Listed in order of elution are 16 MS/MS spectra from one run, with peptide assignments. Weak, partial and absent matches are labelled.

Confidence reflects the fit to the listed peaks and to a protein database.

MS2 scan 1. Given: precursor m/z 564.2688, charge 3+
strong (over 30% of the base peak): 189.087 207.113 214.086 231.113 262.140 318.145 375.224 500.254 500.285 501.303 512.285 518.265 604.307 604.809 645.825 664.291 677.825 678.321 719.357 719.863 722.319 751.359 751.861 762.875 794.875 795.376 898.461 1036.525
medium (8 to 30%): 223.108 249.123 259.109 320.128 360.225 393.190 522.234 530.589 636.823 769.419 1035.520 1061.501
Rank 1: TSFM[Oxidation]ATHEKEHLDK selected as M+1 (confident, 99%)
Modifications: oxidation on M4
Share of listed intensity explained: 66%
Backbone bonds with an ion: 10 of 13
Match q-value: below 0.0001
Marked peaks:
795.376  y13++ isotope
262.140  y2
719.863  y12-CH4SO++ isotope
751.861  y12++ isotope
751.359  y12++
189.087  b2
604.809  y10++ isotope
518.265  y8++
678.321  y11++ isotope
604.307  y10++
677.825  y11++
645.825  y11-CH4SO++
375.224  y3
719.357  y12-CH4SO++
762.875  y13-CH4SO++
898.461  y7
1036.525  y8 isotope
794.875  y13++
512.285  y4
318.145  b3-H2O
769.419  y6
1035.520  y8
320.128  int M[Oxidation]AT

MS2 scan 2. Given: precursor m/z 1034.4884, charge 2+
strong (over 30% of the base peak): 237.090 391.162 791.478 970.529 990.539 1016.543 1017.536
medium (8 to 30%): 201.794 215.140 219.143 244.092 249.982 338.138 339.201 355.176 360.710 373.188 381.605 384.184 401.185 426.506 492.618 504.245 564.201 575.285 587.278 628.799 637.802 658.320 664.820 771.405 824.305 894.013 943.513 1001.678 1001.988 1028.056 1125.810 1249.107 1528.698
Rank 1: VSWVDNKGASETAEAAITAM[Oxidation] selected as M+1 (fairly confident, 85%)
Modifications: oxidation on M20
Share of listed intensity explained: 24%
Backbone bonds with an ion: 5 of 19
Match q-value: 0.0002
Marked peaks:
237.090  y2
504.245  y5-H2O
575.285  y6-H2O
637.802  b12++
338.138  y3
628.799  b12-H2O++
587.278  b5
355.176  b3-H2O
1001.988  p-CH4SO++
373.188  b3
1528.698  b15-NH3

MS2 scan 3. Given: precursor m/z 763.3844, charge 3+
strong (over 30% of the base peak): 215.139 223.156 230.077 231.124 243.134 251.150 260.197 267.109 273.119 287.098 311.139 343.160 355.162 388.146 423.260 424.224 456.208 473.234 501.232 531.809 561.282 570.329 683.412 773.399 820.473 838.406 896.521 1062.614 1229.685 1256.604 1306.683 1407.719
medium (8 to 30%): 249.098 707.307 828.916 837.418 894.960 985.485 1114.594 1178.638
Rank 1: TGNDLIEHTEDGGKHIFYIK selected as M+1 (confident, 99%)
Modifications: none
Share of listed intensity explained: 53%
Backbone bonds with an ion: 12 of 19
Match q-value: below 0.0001
Marked peaks:
388.146  b4
260.197  y2
570.329  y4
287.098  int GND
230.077  int DGG
423.260  y3
1306.683  y11
473.234  a5
683.412  y5
1407.719  y12
273.119  b3
820.473  y6
424.224  int IFY
1062.614  y9
531.809  y9++
561.282  int HIFY
343.160  int NDL
501.232  b5
837.418  y14++

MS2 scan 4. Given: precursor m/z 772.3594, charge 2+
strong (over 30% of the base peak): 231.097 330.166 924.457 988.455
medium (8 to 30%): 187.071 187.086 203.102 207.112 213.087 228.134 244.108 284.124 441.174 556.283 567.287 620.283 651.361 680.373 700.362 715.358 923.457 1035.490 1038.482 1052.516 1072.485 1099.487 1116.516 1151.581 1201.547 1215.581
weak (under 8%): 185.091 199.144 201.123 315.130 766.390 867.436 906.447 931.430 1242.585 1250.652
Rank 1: VGWYDNELGYATR (fairly confident, 90%)
Modifications: none
Share of listed intensity explained: 13%
Backbone bonds with an ion: 5 of 12
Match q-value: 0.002
Marked peaks:
1038.482  y9
923.457  y8
1201.547  y10
680.373  y6
567.287  y5

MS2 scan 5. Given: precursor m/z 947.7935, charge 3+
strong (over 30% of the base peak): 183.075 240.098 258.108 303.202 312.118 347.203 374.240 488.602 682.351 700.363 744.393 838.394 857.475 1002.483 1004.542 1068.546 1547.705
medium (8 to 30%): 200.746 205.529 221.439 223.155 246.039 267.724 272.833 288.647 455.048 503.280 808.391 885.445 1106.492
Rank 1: EAEQLKDEYISSEHLFIAM[Oxidation]SEAGVK selected as M+1 (fairly confident, 90%)
Modifications: oxidation on M19
Share of listed intensity explained: 55%
Backbone bonds with an ion: 6 of 24
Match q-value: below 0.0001
Marked peaks:
1004.542  y10-CH4SO
744.393  y8-CH4SO
374.240  y4
857.475  y9-CH4SO
312.118  b3-H2O
240.098  int EAG-H2O
1068.546  y10
303.202  y3
258.108  int EAG
183.075  b2-H2O
682.351  b6-NH3
503.280  y5
1106.492  b9
808.391  y8

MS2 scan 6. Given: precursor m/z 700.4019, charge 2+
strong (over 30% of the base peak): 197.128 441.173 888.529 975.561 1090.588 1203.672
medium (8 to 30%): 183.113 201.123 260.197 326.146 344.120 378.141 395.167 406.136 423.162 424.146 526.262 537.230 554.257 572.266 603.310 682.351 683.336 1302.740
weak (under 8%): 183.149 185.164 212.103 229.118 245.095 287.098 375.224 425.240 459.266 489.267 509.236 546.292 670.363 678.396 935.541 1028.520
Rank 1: PVIDSPLGVAYIR (confident, 99%)
Modifications: none
Share of listed intensity explained: 35%
Backbone bonds with an ion: 6 of 12
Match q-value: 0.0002
Marked peaks:
1203.672  y11
975.561  y9
888.529  y8
1090.588  y10
197.128  b2
1302.740  y12
425.240  b4
678.396  y6

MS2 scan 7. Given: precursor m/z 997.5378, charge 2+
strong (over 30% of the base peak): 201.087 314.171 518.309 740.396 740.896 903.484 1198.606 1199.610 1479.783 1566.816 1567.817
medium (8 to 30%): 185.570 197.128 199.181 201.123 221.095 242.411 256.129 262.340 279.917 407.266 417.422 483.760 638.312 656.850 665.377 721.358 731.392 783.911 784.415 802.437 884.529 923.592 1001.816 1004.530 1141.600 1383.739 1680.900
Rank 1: AEIISPALGHTTHFPVFR selected as M+1 (confident, 99%)
Modifications: none
Share of listed intensity explained: 78%
Backbone bonds with an ion: 10 of 17
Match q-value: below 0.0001
Marked peaks:
1479.783  y13
314.171  b3
201.087  b2
1567.817  y14 isotope
1199.610  y10 isotope
518.309  y4
1198.606  y10
740.896  y13++ isotope
1566.816  y14
740.396  y13++
903.484  y7
665.377  y5
1004.530  y8
784.415  y14++ isotope
201.123  int IS
802.437  y6
731.392  y13-H2O++
783.911  y14++
256.129  int SPA
197.128  int PV

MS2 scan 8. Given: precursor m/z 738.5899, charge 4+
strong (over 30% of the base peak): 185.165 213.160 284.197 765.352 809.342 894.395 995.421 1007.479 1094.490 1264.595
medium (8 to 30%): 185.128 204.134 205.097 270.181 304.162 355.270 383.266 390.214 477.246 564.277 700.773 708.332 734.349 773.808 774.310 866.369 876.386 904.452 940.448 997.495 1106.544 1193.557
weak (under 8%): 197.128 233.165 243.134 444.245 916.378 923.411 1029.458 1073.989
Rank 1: ALFGSNDVTTAHSDYEIVLEGGSSSWGK with an aluminium ion in place of three protons (+23.958 Da) (unlocalised) (tentative, 40%)
Marked peaks:
765.352  y8
894.395  y9
1007.479  y10
185.128  b2
390.214  y3
204.134  y2
1106.544  y11
708.332  y7
876.386  y9-H2O
477.246  y4
564.277  y5

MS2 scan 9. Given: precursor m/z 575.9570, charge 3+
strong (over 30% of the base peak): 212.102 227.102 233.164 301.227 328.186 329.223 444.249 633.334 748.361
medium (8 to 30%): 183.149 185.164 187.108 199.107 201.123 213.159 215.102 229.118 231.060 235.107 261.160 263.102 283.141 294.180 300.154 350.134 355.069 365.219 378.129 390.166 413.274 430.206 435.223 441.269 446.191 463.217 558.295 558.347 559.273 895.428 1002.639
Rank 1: VDIIPEYFDGPNFAK selected as M+1 (confident, 99%)
Modifications: none
Share of listed intensity explained: 34%
Backbone bonds with an ion: 7 of 14
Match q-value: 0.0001
Marked peaks:
328.186  b3
748.361  y7
633.334  y6
201.123  y2-NH3
365.219  y3
390.166  int PEY
895.428  y8
215.102  b2
430.206  int PNFA
187.108  a2
441.269  b4
413.274  a4

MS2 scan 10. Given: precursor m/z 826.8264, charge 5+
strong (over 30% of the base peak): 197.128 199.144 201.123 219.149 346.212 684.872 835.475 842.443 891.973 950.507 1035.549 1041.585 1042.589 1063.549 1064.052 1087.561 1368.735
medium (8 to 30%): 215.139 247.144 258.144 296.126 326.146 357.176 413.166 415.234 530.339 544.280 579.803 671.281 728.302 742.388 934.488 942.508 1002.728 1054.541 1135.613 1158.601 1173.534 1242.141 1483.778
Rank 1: VVFVSPQFSSAQADAIAGDIGGQTVTVDPLAHDYAANLRK selected as M+1 (fairly confident, 85%)
Modifications: none
Share of listed intensity explained: 68%
Backbone bonds with an ion: 13 of 39
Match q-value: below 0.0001
Marked peaks:
1368.735  y12
842.443  y15++
684.872  y12++
1064.052  y20++ isotope
346.212  b3
835.475  y7
201.123  int TV
199.144  b2
1063.549  y20++
891.973  y16++
219.149  int VF-CO
1087.561  y9
950.507  y8
742.388  y13++
942.508  y17++
1054.541  y20-H2O++
1158.601  y10
357.176  int IAGD
544.280  y9++
530.339  y4
1483.778  y13
579.803  y10++
247.144  int VF

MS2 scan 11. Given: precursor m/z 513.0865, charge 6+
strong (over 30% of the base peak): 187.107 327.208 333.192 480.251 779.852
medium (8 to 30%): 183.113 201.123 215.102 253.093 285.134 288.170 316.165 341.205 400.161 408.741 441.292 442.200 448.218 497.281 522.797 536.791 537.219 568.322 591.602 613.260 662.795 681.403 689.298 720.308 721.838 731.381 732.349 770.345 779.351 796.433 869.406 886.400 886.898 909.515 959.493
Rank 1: RKPDALYDLEVDVDGHEHIHFHDWK selected as M+2 (confident, 99%)
Modifications: none
Share of listed intensity explained: 70%
Backbone bonds with an ion: 12 of 24
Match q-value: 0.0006
Marked peaks:
480.251  b8++
187.107  int VD-CO
333.192  y2
779.852  y12++ isotope
959.493  b8
341.205  b6++
215.102  int VD
779.351  y12++
721.838  y11++
869.406  y6
681.403  b6
253.093  int HD
536.791  b9++
568.322  b5
886.898  y14++ isotope
400.161  int FHD
537.219  int HFHD
732.349  y5
285.134  int HF
448.218  y3
497.281  b4
770.345  y12-H2O++
886.400  y14++
316.165  y2-NH3

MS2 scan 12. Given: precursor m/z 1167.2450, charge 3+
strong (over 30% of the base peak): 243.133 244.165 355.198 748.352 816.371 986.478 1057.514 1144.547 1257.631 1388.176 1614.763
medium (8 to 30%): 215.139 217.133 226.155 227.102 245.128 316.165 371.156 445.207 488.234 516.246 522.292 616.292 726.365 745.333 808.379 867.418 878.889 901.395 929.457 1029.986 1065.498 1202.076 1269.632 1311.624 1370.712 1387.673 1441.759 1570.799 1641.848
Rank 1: IELSGPEPPVLDGSSNPFAEALLSAGIAEQDEPK with a sodium ion in place of a proton (+21.982 Da) (unlocalised) (fairly confident, 90%)
Marked peaks:
1144.547  y11
986.478  y9
1257.631  y12
1388.176  y27++ isotope
243.133  b2
244.165  y2
1057.514  y10
816.371  y7
1614.763  b16
355.198  y3-H2O
1387.673  y27++
316.165  int PFA
1370.712  y13
227.102  int PE
245.128  int PF
215.139  a2
1441.759  y14
616.292  y5
745.333  y6
1570.799  y15
726.365  b7
1269.632  b12
488.234  y4
516.246  int PFAEA
445.207  int PFAE
226.155  y2-H2O
929.457  y8
371.156  int SGPE
217.133  int PF-CO

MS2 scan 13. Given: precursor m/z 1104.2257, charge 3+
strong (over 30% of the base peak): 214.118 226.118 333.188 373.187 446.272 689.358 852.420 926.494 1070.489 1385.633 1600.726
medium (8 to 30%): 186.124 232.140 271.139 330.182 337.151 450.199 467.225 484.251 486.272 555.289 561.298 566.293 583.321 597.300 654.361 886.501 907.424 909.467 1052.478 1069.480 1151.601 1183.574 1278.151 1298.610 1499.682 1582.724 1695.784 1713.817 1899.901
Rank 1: VNVGNVTLEPQFLSVLTNSDIW[Dioxidation]YQDITGR (fairly confident, 90%)
Modifications: dioxidation on W22
Share of listed intensity explained: 86%
Backbone bonds with an ion: 19 of 28
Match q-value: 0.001
Marked peaks:
852.420  y7
226.118  int PQ
1070.489  y8
214.118  b2
333.188  y3
1385.633  y11
1600.726  y13
446.272  y4
926.494  b9
373.187  int PQF
689.358  y6
1183.574  y9
1499.682  y12
232.140  y2
909.467  b9-NH3
1052.478  y8-H2O
561.298  y5
583.321  b6
1298.610  y10
486.272  int PQFL
1713.817  y14
484.251  b5
566.293  b6-NH3
1695.784  y14-H2O
1899.901  y16
1151.601  b11
271.139  int NVG
467.225  b5-NH3
186.124  a2
1582.724  y13-H2O

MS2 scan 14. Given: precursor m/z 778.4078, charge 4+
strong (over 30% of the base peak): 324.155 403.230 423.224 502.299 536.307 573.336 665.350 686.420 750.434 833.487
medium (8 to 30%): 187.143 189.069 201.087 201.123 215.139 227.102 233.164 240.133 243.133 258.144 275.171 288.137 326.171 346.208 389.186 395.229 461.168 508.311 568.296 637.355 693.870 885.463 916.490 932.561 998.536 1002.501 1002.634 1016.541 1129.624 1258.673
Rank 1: MGVTIGKDITLEQLEAEYDAVFIAVGAQK selected as M+1 (confident, 98%)
Modifications: none
Share of listed intensity explained: 52%
Backbone bonds with an ion: 15 of 28
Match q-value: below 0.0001
Marked peaks:
573.336  y6
833.487  y8
502.299  y5
403.230  y4
686.420  y7
258.144  y2-NH3
243.133  int LE
201.123  int VT
1016.541  b10
215.139  int TI
346.208  y3
1129.624  b11
201.087  int EA
932.561  y9
389.186  b4
275.171  y2
189.069  b2
288.137  b3
693.870  b13++
1258.673  b12
187.143  int TI-CO
998.536  b10-H2O

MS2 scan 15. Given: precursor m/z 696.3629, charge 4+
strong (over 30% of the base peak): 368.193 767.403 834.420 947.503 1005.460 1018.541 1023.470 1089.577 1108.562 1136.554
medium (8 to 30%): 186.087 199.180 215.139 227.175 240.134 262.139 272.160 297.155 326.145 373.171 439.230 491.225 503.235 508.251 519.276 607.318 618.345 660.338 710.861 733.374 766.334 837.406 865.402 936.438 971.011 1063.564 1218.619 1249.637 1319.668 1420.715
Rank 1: SALENAASVASILLTTEAAITDVKEDK with a sodium ion in place of a proton (+21.982 Da) (unlocalised) (fairly confident, 90%)
Marked peaks:
834.420  y7
1005.460  b11-H2O
947.503  y8
1018.541  y9
1089.577  y10
1023.470  b11
1136.554  b12
767.403  y14++
1108.562  a12
710.861  y13++
865.402  b9
618.345  y5
1218.619  y11
766.334  b8
519.276  y4
733.374  y6
1319.668  y12
373.171  y3-H2O
837.406  a9
660.338  y12++
936.438  b10
215.139  int LT
1249.637  b13
199.180  int IL-CO
227.175  int IL
262.139  y2
272.160  b3
1420.715  y13
186.087  int NA

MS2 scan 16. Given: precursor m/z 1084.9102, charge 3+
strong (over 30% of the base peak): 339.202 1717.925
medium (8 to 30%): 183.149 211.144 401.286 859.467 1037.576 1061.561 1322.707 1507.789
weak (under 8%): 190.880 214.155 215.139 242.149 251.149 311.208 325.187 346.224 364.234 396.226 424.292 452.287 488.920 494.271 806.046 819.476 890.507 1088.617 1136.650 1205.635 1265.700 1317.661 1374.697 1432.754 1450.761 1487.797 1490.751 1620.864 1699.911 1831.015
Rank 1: HLIPLNITWFGQATTALGQQPELLDTFAR selected as M+1 (leaning, 80%); HLIPLNITWFGQ[Deamidated]ATTALGQQPELLDTFAR (doubtful, 5%)
Marked peaks under the best match:
1061.561  y9
1374.697  y12
494.271  y4
364.234  b3
346.224  b3-H2O
1487.797  y13
1088.617  b9
251.149  b2

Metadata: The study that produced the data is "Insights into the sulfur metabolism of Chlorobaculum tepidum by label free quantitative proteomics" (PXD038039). The sample was taken from Chlorobaculum tepidum TLS. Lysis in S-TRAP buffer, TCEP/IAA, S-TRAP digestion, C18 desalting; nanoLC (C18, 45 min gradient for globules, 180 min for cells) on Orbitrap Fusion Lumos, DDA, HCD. The sample: material: whole cell lysate; time: 20 hours post incubation. The digesting enzyme was trypsin. Acquired with HCD fragmentation.